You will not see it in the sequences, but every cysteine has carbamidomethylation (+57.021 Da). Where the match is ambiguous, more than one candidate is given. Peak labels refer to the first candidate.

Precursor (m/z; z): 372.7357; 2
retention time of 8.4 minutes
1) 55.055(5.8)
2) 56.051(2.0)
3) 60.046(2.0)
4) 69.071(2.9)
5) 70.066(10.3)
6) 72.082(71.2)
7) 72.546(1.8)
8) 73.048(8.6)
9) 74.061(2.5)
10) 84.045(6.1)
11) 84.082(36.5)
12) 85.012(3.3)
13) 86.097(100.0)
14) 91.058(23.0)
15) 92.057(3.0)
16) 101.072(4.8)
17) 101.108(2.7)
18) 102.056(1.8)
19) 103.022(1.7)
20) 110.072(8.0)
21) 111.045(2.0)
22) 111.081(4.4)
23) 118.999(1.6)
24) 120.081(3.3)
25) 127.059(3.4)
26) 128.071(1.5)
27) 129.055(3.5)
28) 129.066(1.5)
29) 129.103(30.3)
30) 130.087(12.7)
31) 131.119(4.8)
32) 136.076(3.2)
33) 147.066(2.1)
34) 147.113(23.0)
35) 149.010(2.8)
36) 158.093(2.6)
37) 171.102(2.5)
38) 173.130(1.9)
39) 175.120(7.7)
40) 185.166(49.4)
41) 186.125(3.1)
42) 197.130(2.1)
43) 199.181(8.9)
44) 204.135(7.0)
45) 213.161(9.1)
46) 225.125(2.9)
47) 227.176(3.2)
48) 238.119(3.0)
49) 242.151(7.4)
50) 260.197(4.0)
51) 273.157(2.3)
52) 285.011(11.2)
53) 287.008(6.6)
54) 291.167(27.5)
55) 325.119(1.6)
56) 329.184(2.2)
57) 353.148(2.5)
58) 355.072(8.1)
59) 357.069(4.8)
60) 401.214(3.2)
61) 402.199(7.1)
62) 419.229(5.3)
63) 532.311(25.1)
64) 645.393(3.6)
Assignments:
immonium S: 60.05
immonium V: 72.08
immonium Q-NH3: 84.05
immonium K-NH3: 84.08
immonium L/I: 86.10
immonium Q: 101.07
immonium K: 101.11
y1-H2O: 129.10
y1-NH3: 130.09
y1: 147.11
a2: 185.17
y2-H2O: 186.13
internal IL-CO: 199.18
y2: 204.14
b2: 213.16
internal IL: 227.18
internal LQ: 242.15
y3-H2O: 273.16
y3: 291.17
internal LQS: 329.18
y4-H2O: 401.21
y4-NH3: 402.20
y4: 419.23
y5: 532.31
y6: 645.39
Shortlist:
#1 VILQSGK, probability 99%
Modified residues: none
Chemical formula: C33H61N9O10
Theoretical neutral mass: 743.4541 Da
Precursor mass error: +3.6 ppm
Matched intensity: 73%
From protein: Conserved hypothetical iron sulfur / metal binding protein part of the CODH/ACS complex (KsCSTR_09710, Q1PYX4)
Position in protein: 51-57
Species: Kuenenia stuttgartiensis

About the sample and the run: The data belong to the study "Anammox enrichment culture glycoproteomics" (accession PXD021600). Species in the dataset: Candidatus Kuenenia stuttgartensis and Candidatus Brocadia sapporoensis. Sample details: material: enrichment culture biomass. Cleavage enzyme: trypsin. Mass spectrometer Q Exactive, fragmentation HCD.